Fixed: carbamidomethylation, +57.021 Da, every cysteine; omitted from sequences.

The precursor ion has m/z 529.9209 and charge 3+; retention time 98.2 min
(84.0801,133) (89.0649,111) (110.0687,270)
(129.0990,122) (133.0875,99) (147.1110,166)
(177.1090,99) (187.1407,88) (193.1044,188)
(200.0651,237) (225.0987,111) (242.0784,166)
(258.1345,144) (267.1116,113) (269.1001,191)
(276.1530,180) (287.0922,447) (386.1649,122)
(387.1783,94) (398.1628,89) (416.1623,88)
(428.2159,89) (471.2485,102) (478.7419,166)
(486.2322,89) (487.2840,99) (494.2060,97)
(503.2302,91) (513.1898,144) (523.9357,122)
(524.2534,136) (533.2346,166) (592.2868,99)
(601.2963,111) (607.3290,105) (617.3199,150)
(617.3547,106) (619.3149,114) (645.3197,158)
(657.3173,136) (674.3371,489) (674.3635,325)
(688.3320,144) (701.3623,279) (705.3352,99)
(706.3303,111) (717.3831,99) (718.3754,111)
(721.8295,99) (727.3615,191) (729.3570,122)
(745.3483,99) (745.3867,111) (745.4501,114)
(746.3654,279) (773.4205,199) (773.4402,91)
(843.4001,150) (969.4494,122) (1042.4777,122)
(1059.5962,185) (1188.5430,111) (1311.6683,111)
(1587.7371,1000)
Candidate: MRNELTHSVNEEK selected as M+1 - very weak
Precursor neutral mass: 1586.741 Da (M+1 peak)
Explained peaks:
* 110.0687 = Imm-H
* 727.3615 = b6-H2O
* 276.1530 = y2
* 147.1110 = y1
* 84.0801 = Imm-K-NH3
* 969.4494 = b8
* 705.3352 = y6

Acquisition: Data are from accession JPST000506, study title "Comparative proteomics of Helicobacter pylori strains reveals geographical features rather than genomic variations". Conditions of this sample: organism: Helicobacter pylori. The proteins were cleaved with trypsin.